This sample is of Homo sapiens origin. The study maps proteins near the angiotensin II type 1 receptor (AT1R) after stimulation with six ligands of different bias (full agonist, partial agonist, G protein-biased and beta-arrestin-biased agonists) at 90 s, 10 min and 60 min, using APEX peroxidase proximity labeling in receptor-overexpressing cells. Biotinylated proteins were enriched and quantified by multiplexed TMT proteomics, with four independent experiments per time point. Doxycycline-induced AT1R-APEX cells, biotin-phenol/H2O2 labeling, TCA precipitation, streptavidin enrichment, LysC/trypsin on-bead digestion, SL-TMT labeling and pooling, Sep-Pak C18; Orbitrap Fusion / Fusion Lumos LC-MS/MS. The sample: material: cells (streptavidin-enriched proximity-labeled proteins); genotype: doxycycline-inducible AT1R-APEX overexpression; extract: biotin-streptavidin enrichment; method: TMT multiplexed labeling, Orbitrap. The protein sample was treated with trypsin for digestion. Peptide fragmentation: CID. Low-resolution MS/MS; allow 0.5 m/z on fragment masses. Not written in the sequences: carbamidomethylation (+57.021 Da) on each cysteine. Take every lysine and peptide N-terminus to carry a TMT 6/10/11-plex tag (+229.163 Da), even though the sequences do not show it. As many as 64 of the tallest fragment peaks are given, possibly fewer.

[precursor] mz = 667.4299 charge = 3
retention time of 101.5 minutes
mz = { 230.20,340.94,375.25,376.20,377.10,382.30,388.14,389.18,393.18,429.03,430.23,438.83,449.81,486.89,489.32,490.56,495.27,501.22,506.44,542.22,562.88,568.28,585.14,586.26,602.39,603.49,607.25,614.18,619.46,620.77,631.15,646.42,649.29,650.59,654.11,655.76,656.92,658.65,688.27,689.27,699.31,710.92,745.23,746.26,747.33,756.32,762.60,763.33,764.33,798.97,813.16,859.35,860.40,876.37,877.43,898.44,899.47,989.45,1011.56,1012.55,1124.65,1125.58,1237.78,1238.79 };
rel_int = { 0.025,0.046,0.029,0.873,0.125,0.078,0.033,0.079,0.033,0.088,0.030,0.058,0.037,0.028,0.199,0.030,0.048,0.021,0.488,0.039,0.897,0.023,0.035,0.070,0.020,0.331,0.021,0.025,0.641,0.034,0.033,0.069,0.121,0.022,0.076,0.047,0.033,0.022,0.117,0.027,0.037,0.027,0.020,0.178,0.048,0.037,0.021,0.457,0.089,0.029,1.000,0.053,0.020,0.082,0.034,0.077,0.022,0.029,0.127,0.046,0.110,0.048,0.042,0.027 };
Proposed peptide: LVFVPLLLLCNIK
Reliability: 0.99
Molecular formula: C91[13C]8H168N18[15N]2O20S; Matched intensity: 83%; Bond coverage: 8 of 12; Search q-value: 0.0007; Source protein: Equilibrative nucleoside transporter 1 (SLC29A1, Q99808)
Fragment matches:
y1	376.20
y2	489.32
y3	603.49
y4	763.33
y5	876.37
y6	989.45
y6++	495.27
b4	688.27
b6	898.44
b6++	449.81
b7	1011.56
b7++	506.44
b8	1124.65
b8++	562.88
b9	1237.78
b9++	619.46
b10++	699.31
b11++	756.32
b12++	813.16
y3-NH3	586.26
y4-H2O	745.23
y4-NH3	746.26
y5-NH3	859.35
y1 M+1	377.10
b4 M+1	689.27
y4 M+1	764.33
y5-NH3 M+1	860.40
y5 M+1	877.43
b6 M+1	899.47
b7 M+1	1012.55
b8 M+1	1125.58
b9 M+1	1238.79